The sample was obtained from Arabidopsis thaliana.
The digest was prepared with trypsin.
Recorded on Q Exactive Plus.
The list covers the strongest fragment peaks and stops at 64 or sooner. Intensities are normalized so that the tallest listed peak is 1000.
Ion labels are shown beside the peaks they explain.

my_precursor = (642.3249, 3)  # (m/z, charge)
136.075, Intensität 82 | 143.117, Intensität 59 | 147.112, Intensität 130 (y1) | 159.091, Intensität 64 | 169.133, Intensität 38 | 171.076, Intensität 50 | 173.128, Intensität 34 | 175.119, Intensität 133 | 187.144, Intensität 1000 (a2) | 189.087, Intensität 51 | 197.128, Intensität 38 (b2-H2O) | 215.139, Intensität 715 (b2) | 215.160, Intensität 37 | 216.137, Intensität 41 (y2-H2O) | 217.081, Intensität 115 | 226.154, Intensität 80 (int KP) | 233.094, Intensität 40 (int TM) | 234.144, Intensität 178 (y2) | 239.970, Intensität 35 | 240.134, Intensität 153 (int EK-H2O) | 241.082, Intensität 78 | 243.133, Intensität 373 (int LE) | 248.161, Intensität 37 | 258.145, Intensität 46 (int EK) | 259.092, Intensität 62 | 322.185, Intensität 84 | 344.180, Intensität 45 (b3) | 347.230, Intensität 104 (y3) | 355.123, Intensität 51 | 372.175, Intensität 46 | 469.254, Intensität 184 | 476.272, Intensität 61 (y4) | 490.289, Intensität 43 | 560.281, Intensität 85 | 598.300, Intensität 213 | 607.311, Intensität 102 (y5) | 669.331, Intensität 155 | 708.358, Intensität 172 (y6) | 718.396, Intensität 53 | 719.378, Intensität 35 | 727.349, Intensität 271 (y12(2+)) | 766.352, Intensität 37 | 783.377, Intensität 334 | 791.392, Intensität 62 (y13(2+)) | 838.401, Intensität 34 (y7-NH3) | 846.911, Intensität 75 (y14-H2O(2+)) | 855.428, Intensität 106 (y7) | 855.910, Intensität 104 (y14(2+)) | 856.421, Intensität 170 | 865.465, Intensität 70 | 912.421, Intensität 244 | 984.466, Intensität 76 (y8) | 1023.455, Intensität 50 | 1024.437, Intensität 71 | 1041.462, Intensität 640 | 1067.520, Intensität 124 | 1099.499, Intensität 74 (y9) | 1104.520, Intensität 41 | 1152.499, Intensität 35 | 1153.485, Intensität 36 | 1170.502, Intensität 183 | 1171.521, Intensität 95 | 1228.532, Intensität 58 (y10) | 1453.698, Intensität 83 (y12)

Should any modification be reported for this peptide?
Modifications to report: none.

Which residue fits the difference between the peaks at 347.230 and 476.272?
A difference of 129.042 is observed; it matches glutamate (E), residue mass 129.043.

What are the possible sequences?
TLEKPKEDEFTMELSK (0.99)

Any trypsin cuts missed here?
Cleavage was missed after K6, for a total of 1.

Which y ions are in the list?
y1, y2, y3, y4, y5, y6, y7, y8, y9, y10, y12, y13 and y14.